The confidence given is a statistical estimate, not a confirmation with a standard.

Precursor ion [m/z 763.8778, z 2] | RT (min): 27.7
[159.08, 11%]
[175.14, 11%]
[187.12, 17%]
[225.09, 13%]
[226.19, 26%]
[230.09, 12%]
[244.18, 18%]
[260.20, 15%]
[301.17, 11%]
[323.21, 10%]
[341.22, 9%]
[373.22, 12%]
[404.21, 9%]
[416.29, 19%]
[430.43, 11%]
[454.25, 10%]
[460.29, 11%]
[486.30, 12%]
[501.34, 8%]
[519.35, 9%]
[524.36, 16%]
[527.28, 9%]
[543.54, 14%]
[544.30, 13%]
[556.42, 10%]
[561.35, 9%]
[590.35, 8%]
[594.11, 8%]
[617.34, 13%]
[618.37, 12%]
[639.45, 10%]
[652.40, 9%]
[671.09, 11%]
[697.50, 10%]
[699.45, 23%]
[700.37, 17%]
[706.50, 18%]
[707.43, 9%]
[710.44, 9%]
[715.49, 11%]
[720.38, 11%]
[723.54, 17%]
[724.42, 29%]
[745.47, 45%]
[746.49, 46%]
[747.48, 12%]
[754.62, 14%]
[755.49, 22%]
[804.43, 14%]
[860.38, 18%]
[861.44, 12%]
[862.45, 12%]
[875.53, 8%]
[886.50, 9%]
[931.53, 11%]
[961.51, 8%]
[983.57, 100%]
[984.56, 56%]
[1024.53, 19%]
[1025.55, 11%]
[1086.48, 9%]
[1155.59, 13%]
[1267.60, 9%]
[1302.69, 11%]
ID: DANDKPYAQTYLK, 99%
Calculated monoisotopic mass: 1525.7413 Da
Backbone bonds with an ion: 9 of 12
Precursor neutral mass: 1525.741 Da
Ions assigned:
y2	260.20
y4	524.36
y5	652.40
y6	723.54
y7	886.50
y8	983.57
y9(2+)	556.42
y11(2+)	671.09
b2	187.12
b3	301.17
b4	416.29
b5	544.30
b7	804.43
b8	875.53
b11	1267.60
b5-NH3	527.28
b10-H2O	1086.48
a2	159.08
y12(2+) or y6-NH3	706.50
y8 13C	984.56

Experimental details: The sample: organism: enrichment culture (Acetobacterium wieringae and Comamonas sp.); material: cells; medium: H2/bicarbonate minimal medium; treatment: no isoprene; time: 10 days. The protease used was trypsin. Tandem mass spectra were obtained on Orbitrap Fusion Lumos by means of HCD fragmentation. Low-resolution MS/MS; allow 0.5 m/z on fragment masses.